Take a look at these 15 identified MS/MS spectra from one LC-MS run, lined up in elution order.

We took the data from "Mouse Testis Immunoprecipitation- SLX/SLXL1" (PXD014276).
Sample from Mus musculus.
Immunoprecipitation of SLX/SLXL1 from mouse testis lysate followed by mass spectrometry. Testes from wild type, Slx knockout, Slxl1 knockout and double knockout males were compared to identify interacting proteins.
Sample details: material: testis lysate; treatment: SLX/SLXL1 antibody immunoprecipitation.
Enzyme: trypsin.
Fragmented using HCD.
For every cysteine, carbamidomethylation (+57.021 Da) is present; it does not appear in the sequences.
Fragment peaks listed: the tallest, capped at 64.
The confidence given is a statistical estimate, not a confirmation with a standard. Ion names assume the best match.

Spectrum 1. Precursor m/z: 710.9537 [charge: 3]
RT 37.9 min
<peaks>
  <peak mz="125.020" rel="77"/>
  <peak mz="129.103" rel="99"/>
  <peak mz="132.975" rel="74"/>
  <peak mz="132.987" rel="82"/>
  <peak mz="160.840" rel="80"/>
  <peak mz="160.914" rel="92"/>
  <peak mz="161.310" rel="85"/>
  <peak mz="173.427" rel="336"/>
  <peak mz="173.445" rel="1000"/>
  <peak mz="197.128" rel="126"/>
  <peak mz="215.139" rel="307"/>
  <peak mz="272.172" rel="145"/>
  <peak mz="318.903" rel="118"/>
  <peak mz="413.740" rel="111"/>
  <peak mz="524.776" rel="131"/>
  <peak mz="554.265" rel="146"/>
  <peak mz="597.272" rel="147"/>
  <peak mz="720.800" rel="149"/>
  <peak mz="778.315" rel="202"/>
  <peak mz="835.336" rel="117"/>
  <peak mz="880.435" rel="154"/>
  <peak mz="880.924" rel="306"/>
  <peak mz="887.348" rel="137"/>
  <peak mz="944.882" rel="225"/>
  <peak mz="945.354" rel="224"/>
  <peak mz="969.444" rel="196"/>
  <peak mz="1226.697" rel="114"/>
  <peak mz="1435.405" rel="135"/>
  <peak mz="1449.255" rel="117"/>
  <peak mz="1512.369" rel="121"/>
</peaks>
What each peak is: 215.139 a2, 272.172 y2, 597.272 y10^2, 720.800 y12^2, 778.315 y13^2, 835.336 y14-NH3^2, 887.348 y15^2, 969.444 y8
Proposed sequence: ELDSMDCSSHSESEQHPR
Match probability: 0.90
Other possibilities: none in contention
Chemical formula: C82H127N27O36S2
Share of listed intensity explained: 26%
Protein's organism: Mus musculus

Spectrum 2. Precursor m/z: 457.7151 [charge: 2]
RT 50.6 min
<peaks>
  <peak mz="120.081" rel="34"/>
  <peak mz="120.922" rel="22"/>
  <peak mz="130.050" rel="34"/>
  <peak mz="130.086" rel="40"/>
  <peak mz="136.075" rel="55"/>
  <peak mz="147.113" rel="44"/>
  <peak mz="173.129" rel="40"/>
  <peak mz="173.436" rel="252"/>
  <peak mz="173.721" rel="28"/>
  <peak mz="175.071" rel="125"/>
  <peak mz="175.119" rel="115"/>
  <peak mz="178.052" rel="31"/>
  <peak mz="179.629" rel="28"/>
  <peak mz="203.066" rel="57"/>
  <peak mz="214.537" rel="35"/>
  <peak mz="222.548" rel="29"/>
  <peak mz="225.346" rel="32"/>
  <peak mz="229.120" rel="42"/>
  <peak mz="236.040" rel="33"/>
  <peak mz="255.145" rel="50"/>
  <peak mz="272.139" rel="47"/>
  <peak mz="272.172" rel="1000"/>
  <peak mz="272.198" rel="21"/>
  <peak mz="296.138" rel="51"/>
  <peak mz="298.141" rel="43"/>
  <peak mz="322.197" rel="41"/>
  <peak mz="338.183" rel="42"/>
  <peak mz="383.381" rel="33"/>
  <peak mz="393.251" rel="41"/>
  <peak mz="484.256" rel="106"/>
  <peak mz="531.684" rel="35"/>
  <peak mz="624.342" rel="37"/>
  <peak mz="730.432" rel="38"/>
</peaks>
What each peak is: 175.071 a2, 175.119 y1, 203.066 b2, 229.120 internal LD, 255.145 y2-NH3, 272.172 y2, 298.141 b3-H2O, 484.256 y4
Proposed sequence: DSLDPDPR
Match probability: 0.95
Other possibilities: none in contention
Chemical formula: C37H59N11O16
Share of listed intensity explained: 58%
Protein's organism: Mus musculus

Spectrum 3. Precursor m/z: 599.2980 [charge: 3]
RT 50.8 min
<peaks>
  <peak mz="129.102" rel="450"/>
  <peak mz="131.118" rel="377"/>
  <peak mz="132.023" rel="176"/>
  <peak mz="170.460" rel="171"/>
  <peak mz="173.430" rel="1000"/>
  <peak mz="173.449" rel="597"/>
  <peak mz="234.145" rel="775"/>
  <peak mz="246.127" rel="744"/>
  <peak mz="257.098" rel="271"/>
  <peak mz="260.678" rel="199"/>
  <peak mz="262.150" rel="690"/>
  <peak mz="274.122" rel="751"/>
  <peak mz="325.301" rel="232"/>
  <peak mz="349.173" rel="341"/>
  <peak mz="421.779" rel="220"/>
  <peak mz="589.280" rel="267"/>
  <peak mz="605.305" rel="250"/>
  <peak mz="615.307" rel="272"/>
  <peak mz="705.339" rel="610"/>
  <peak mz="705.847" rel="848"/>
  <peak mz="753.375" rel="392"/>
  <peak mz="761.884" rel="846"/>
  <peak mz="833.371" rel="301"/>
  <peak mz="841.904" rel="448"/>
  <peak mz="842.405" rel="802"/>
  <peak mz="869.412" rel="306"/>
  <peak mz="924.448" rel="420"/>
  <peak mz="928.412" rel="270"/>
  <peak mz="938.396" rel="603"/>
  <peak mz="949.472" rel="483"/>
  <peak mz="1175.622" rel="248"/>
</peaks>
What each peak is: 129.102 y1-H2O, 234.145 y2, 246.127 a2, 274.122 b2, 349.173 y3, 605.305 y11^2, 705.339 y13^2, 705.847 y13^2 iso1, 753.375 y14-NH3^2, 761.884 y14^2, 833.371 y15-NH3^2, 841.904 y15^2, 842.405 y15^2 iso1
Proposed sequence: ICLAEQGRPGDHLDSK
Match probability: 0.90
Other possibilities: none in contention
Chemical formula: C74H122N24O26S
Share of listed intensity explained: 53%
Protein's organism: Mus musculus

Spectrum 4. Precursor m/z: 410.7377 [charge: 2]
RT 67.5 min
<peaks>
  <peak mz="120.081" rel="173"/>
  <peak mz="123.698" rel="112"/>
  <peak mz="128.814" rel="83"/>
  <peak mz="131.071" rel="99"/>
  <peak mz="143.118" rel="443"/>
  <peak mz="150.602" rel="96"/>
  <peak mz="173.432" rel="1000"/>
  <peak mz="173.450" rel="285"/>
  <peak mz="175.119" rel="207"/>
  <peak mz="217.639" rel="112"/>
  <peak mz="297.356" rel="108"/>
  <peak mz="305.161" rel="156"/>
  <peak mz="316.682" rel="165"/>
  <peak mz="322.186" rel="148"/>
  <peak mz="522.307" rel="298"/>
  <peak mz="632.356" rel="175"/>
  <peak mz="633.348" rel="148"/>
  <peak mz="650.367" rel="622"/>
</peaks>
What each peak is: 120.081 imm F, 143.118 a2, 175.119 y1, 305.161 y2-NH3, 316.682 y5-H2O^2, 322.186 y2, 522.307 y4, 632.356 y5-H2O, 633.348 y5-NH3, 650.367 y5
Proposed sequence: AVQSLFR
Match probability: 0.95
Other possibilities: none in contention
Chemical formula: C37H61N11O10
Share of listed intensity explained: 57%
Protein's organism: Mus musculus

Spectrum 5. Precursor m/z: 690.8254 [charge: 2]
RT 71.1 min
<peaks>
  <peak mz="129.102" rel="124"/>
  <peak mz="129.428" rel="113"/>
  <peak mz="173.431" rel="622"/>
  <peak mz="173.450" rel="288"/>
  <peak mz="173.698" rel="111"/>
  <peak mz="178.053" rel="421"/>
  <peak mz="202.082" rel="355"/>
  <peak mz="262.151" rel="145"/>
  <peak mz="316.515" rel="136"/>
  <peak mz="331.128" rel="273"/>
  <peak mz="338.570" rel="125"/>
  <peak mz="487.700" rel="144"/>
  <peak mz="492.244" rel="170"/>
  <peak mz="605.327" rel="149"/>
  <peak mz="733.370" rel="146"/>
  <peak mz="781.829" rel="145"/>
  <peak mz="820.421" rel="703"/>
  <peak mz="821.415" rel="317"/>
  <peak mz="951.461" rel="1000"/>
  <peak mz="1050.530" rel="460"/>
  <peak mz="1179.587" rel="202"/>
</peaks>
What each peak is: 202.082 b2, 262.151 y2, 331.128 b3, 492.244 y4, 605.327 y5, 820.421 y7, 951.461 y8, 1050.530 y9, 1179.587 y10
Proposed sequence: NSEVMSQLTESR
Match probability: 0.99
Other possibilities: none in contention
Chemical formula: C54H93N17O23S
Share of listed intensity explained: 56%
Protein's organism: Mus musculus

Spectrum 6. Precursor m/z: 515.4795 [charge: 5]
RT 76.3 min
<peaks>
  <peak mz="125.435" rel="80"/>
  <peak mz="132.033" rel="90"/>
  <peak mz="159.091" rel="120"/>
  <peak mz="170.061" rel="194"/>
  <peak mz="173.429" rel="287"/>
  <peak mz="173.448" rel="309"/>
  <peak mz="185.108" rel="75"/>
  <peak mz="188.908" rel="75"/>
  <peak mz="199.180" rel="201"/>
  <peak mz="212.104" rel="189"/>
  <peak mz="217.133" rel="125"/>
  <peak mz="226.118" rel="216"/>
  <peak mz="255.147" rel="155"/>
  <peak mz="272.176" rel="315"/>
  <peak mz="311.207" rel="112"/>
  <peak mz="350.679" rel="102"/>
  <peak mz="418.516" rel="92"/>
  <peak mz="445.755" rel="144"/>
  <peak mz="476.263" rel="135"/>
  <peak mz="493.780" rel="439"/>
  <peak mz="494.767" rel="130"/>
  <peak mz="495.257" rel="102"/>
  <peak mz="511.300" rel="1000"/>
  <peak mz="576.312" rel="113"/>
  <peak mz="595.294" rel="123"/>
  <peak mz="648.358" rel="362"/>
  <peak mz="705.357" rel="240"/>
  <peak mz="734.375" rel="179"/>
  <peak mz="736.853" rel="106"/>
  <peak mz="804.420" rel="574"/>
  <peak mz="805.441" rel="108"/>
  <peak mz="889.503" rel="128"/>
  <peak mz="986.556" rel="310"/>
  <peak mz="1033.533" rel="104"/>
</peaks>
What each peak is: 159.091 imm W, 212.104 internal PN, 226.118 internal PGA, 255.147 y2-NH3, 272.176 y2, 476.263 internal PGAIH, 493.780 y10^2, 511.300 y5, 648.358 y6, 889.503 y9, 986.556 y10, 1033.533 b9
Proposed sequence: WIAQGSRPHPFPNVPGAIHPAAPR
Match probability: 0.90
Other possibilities: none in contention
Chemical formula: C119H177N37O28
Share of listed intensity explained: 49%

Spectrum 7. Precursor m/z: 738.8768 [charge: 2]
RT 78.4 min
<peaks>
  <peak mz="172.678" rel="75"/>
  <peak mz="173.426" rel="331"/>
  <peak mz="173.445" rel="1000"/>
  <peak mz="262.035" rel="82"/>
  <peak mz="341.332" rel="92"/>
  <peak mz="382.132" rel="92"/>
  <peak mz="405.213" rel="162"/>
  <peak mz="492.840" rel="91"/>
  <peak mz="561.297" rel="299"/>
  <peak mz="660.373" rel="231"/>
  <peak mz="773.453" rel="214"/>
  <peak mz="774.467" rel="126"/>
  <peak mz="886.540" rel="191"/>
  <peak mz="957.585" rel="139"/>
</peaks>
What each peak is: 405.213 y5, 561.297 y7, 660.373 y8, 773.453 y9, 886.540 y10, 957.585 y11
Proposed sequence: TSCGNALLVGVGGSGK
Match probability: 0.90
Other possibilities: none in contention
Chemical formula: C60H105N19O22S
Share of listed intensity explained: 40%
Protein's organism: Mus musculus

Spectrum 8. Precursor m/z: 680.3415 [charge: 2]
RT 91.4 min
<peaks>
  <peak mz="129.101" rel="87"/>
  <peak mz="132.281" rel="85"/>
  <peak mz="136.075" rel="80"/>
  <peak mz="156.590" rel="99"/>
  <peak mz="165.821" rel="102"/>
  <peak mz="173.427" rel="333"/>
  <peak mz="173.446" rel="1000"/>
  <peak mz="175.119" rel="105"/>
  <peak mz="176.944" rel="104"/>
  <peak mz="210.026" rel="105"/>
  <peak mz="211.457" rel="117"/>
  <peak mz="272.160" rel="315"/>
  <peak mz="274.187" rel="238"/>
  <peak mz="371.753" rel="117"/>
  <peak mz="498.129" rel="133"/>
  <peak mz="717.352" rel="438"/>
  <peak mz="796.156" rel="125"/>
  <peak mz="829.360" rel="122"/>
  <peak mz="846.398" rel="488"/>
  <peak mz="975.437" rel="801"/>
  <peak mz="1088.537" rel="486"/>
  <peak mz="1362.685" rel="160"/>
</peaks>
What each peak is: 175.119 y1, 272.160 b3, 274.187 y2, 717.352 y6, 829.360 y7-NH3, 846.398 y7, 975.437 y8
Proposed sequence: TGLLEEAQEDVR
Match probability: 0.99
Other possibilities: none in contention
Chemical formula: C56H94N16O23
Share of listed intensity explained: 44%
Protein's organism: Mus musculus

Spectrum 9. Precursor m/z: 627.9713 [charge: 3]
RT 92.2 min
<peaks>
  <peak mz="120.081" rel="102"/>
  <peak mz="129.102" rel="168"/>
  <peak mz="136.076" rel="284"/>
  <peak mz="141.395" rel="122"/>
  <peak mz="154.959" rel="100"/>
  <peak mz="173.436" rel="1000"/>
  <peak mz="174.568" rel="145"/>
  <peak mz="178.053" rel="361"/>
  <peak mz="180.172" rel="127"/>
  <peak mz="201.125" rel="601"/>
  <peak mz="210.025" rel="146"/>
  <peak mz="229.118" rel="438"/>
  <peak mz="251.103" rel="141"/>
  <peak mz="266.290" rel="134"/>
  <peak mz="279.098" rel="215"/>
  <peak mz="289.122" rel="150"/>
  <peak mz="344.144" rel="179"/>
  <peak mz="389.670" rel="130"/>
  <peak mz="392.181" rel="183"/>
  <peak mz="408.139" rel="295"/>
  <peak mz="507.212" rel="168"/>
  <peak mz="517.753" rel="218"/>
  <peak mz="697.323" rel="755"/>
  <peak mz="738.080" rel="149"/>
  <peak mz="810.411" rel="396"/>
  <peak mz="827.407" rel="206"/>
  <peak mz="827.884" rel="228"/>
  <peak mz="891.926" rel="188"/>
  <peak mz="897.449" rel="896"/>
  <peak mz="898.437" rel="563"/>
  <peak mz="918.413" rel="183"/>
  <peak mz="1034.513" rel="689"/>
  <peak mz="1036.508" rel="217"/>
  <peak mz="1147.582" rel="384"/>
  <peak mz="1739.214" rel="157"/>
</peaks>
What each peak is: 136.076 imm Y, 201.125 a2, 229.118 b2, 251.103 internal SY, 279.098 internal DY, 344.144 b3, 392.181 internal YEV, 408.139 internal EDY, 507.212 b4, 517.753 y10^2, 697.323 y7, 810.411 y8, 827.407 y15^2, 891.926 y16^2, 897.449 y9, 1034.513 y10, 1147.582 y11
Proposed sequence: VEDYEVLHSIGTGSYGR
Match probability: 0.99
Other possibilities: none in contention
Chemical formula: C82H124N22O29
Share of listed intensity explained: 60%
Protein's organism: Mus musculus

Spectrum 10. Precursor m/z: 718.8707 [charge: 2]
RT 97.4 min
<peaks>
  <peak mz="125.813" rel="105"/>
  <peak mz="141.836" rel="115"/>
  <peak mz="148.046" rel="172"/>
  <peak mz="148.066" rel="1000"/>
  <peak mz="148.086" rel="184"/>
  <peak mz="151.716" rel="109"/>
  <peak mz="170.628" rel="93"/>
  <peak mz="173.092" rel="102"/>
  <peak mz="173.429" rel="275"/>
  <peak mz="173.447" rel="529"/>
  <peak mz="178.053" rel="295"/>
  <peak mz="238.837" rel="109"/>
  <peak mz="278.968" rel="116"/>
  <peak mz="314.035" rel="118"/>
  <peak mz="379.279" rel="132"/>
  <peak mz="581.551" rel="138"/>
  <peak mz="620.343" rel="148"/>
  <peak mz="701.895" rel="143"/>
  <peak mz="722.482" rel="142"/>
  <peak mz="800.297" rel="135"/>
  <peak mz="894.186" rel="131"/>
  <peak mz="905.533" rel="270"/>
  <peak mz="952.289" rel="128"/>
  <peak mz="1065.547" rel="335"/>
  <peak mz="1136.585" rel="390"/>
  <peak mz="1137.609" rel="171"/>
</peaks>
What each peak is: 173.092 b2, 620.343 y5, 905.533 y8, 1065.547 y9, 1136.585 y10
Proposed sequence: TAQACTALAFNLR
Match probability: 0.90
Other possibilities: none in contention
Chemical formula: C61H101N19O19S
Share of listed intensity explained: 22%
Protein's organism: Mus musculus

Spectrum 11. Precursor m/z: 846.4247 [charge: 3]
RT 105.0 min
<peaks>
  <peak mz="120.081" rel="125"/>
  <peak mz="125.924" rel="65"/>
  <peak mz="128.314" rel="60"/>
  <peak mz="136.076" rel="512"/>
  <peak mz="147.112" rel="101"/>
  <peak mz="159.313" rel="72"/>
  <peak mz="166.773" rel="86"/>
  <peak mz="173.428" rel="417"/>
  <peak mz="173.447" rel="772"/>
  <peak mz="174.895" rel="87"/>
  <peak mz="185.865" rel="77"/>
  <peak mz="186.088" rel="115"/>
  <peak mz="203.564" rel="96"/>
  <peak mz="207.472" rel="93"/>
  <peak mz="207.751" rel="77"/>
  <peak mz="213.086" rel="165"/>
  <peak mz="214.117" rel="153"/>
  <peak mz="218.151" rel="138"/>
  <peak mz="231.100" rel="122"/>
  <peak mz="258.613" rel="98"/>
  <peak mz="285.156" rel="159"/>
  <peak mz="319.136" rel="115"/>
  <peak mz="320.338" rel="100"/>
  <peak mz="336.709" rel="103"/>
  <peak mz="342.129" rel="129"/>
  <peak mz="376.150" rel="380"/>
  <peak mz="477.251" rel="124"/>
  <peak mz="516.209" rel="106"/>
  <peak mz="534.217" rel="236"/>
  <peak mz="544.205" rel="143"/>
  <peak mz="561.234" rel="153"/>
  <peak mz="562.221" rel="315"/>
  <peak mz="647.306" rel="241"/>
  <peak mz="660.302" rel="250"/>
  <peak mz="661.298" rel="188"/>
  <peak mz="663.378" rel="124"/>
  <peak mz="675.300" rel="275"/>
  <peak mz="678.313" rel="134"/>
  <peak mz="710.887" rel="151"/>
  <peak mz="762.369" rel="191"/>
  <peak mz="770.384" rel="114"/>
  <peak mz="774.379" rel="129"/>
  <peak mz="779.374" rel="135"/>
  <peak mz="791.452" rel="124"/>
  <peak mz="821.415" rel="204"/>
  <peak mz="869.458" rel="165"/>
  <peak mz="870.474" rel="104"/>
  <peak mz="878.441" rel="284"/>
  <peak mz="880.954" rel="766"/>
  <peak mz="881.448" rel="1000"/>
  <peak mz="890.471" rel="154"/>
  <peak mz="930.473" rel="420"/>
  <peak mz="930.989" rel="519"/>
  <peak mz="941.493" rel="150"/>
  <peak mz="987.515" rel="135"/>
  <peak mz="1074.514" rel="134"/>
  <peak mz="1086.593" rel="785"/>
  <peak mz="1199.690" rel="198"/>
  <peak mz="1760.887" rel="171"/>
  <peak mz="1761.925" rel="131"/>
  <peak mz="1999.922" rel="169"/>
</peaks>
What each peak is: 136.076 imm Y, 147.112 y1, 213.086 b2-H2O, 218.151 y2, 231.100 b2, 285.156 internal ANV, 342.129 internal PED, 376.150 b3-H2O, 477.251 y4, 561.234 b5-H2O, 562.221 b5-NH3, 660.302 b6-H2O, 675.300 internal PEDGYL, 678.313 b6, 762.369 y7, 880.954 y16^2, 881.448 y16^2 iso1, 890.471 y8, 930.473 y17^2, 1086.593 y10, 1199.690 y11, 1760.887 y16
Proposed sequence: ETYANVVPEDGYLPVKGEVCVAK
Match probability: 0.90
Other possibilities: none in contention
Chemical formula: C113H177N27O37S
Share of listed intensity explained: 51%
Protein's organism: Mus musculus

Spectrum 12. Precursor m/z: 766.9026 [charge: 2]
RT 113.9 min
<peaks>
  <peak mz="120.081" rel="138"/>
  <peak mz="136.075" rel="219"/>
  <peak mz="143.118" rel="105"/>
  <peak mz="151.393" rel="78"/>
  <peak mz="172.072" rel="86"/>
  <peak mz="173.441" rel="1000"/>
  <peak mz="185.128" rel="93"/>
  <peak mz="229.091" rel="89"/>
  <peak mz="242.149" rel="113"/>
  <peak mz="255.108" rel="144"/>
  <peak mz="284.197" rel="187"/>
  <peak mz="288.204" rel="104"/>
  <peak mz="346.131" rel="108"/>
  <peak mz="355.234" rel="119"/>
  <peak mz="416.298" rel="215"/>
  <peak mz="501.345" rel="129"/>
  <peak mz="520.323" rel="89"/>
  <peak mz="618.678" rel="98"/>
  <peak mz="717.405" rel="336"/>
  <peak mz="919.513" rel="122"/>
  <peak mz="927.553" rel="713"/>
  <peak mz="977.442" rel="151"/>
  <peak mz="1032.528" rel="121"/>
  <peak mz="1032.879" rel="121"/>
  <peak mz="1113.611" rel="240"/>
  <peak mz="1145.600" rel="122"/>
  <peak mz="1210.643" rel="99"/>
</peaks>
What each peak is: 120.081 imm F, 172.072 b2, 255.108 b3-H2O, 355.234 internal LQI, 501.345 y4, 717.405 y6, 927.553 y8, 1113.611 y10
Proposed sequence: GNTFGEPLSELQIK
Match probability: 0.90
Other possibilities: none in contention
Chemical formula: C68H109N17O23
Share of listed intensity explained: 37%
Protein's organism: Mus musculus

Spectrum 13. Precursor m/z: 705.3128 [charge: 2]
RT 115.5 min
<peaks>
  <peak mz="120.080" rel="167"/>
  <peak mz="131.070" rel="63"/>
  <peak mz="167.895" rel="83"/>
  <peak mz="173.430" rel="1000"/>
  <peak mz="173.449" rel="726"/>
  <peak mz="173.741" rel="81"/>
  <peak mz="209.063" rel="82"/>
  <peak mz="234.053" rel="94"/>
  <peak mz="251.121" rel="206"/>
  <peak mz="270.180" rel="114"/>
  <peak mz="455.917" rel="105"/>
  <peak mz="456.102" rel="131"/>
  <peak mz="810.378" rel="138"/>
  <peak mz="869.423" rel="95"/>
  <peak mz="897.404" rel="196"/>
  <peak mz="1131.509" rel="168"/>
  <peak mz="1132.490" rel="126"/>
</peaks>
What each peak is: 120.080 imm F, 251.121 a2, 810.378 y7, 897.404 y8, 1131.509 y10
Proposed sequence: MFSFSGFDTTNR
Match probability: 0.90
Other possibilities: none in contention
Chemical formula: C62H88N16O20S
Share of listed intensity explained: 24%
Protein's organism: Mus musculus

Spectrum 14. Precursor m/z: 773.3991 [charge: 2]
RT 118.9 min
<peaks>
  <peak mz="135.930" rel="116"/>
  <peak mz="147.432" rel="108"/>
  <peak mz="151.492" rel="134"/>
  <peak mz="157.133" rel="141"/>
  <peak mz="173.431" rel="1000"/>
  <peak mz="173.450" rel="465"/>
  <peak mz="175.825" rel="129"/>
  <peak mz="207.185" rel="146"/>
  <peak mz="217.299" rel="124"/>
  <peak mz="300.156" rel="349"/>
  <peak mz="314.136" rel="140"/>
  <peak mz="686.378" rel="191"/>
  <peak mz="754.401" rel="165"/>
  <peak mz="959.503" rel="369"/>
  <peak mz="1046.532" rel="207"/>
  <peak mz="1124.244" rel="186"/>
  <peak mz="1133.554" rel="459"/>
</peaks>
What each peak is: 157.133 a2, 300.156 b3, 314.136 internal SPE, 686.378 y6, 959.503 y8, 1046.532 y9, 1133.554 y10
Proposed sequence: ALDLSSWSSPEVVR
Match probability: 0.90
Other possibilities: none in contention
Chemical formula: C68H108N18O23
Share of listed intensity explained: 42%
Protein's organism: Mus musculus

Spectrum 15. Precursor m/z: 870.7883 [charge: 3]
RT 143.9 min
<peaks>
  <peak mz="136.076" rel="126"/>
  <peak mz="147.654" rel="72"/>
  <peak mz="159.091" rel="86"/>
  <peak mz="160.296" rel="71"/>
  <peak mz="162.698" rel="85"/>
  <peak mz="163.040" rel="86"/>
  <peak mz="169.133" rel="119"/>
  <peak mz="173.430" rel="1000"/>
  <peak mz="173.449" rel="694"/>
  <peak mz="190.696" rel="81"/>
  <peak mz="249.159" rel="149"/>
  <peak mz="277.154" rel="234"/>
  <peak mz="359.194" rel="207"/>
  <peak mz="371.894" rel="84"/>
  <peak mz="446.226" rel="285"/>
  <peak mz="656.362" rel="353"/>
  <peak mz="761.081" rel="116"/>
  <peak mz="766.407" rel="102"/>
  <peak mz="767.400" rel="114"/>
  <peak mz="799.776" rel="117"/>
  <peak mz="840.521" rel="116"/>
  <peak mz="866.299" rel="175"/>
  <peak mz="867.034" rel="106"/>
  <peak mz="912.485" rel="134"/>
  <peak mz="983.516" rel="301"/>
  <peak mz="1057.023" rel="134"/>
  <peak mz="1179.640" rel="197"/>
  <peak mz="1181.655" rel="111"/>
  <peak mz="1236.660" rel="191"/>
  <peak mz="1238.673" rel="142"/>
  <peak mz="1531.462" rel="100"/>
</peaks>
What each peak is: 136.076 imm Y, 159.091 imm W, 249.159 a2, 277.154 b2, 359.194 y3, 446.226 y4, 656.362 y6, 766.407 y7-H2O, 767.400 y7-NH3, 912.485 y8, 983.516 y9, 1179.640 y11, 1236.660 y12
Proposed sequence: IYVWDLLENDLGPVAQQPISPDK
Match probability: 0.90
Other possibilities: none in contention
Chemical formula: C120H184N28O37
Share of listed intensity explained: 42%
Protein's organism: Mus musculus